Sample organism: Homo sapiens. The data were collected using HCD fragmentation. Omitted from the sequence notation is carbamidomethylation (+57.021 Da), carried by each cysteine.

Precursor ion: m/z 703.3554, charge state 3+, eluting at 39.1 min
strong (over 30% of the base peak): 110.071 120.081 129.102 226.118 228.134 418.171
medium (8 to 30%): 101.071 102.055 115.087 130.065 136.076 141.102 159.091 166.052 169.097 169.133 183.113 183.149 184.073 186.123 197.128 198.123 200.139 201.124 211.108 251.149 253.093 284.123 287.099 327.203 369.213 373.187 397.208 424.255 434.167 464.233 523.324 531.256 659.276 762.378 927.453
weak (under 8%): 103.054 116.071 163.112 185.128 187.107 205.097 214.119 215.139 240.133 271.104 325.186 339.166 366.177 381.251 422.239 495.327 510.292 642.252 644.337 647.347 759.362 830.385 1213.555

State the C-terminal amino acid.
Phenylalanine (F).

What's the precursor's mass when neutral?
Taking the proton mass 1.00728 off the m/z and then multiplying by 3 gives 2107.044 Da.

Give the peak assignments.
{"418.17": "y3", "531.26": "y4", "644.34": "y5", "759.36": "y6", "927.45": "y8", "464.23": "y8(2+)", "1213.56": "y12", "228.13": "b2", "327.20": "b3", "424.26": "b4", "523.32": "b5", "211.11": "b2-NH3", "200.14": "a2", "495.33": "a5", "284.12": "internal-DPA", "287.10": "internal-GGGD", "325.19": "internal-VPQ", "366.18": "internal-IHD", "373.19": "internal-PQF", "397.21": "internal-PADI", "422.24": "internal-PVPQ", "510.29": "internal-PADII", "647.35": "internal-PADIIH", "101.07": "Q immonium", "110.07": "H immonium", "120.08": "F immonium"}

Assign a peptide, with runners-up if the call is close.
INVPVPQFGGGDPADIIHDF
How sure: secure, 99%
Other contenders: n/a

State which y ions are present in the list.
y3, y4, y5, y6, y8 and y12.